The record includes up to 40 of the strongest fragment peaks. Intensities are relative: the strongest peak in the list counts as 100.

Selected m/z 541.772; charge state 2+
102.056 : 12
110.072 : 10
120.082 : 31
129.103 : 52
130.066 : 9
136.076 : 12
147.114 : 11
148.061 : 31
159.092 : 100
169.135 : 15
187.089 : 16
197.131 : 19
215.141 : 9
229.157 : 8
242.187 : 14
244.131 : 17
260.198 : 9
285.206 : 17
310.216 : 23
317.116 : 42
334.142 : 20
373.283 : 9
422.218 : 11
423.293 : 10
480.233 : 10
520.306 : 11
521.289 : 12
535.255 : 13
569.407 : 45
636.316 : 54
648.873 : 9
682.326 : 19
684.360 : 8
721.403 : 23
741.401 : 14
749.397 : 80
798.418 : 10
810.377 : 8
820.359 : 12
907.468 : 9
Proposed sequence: HGVQVDLWE
Estimated probability: 98%
Competing matches: none
Mods: none
Molecular formula: C49H71N13O15
Bonds covered: 5 of 8
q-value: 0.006
Fragment matches:
148.06: y1
334.14: y2
422.22: b4
521.29: b5
636.32: b6
749.40: b7
721.40: a7
102.06: imm. E
110.07: imm. H
159.09: imm. W

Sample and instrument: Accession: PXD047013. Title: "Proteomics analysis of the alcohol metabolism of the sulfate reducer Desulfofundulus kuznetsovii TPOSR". The sample was sourced from Desulfofundulus sp. TPOSR. Experimental condition: strain: TPOSR (DSM 110707); genome: GCF_011393055.1; material: cells; treatment: methanol (20 mM) as electron donor; time: mid-exponential phase. The protein sample was treated with trypsin for digestion. Fragmentation by HCD; spectra measured on Orbitrap Exploris 480.